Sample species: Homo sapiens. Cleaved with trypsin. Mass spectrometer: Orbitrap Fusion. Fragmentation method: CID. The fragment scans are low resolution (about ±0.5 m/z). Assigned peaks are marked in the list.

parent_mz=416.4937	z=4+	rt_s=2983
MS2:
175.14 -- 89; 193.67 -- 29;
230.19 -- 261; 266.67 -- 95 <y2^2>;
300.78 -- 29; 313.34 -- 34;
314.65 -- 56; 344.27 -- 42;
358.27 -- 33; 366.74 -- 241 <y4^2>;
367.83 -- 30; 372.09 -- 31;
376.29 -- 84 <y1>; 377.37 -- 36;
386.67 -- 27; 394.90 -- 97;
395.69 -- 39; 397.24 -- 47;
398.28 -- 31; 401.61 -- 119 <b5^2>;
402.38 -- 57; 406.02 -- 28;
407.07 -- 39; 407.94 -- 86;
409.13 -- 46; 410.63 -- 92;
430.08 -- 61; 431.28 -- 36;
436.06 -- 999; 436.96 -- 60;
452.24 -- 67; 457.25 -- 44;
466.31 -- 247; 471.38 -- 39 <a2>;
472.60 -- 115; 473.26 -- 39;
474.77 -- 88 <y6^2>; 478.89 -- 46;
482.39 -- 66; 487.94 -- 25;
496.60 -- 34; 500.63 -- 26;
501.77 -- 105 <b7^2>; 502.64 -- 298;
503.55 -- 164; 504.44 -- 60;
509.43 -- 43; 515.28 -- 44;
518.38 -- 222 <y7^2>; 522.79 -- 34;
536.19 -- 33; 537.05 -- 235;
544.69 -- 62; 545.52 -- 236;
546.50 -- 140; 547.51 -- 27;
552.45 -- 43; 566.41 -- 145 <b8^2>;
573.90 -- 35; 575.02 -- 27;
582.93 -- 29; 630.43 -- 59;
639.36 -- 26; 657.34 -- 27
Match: [TMT6plex]-RLESSEAERK[TMT6plex]
How sure: 99%
PTMs: a TMT 6/10/11-plex tag on the N-terminus and a TMT 6/10/11-plex tag on K10
Molecular formula: C64[13C]8H125N19[15N]2O23
Precursor error: -0.6 ppm
Backbone bonds with an ion: 7 of 9
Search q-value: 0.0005
Source protein: Ankycorbin (RAI14, Q9P0K7)
Protein positions: 444-453
Taxon: Homo sapiens
Residues the ladder does not order: R1-E3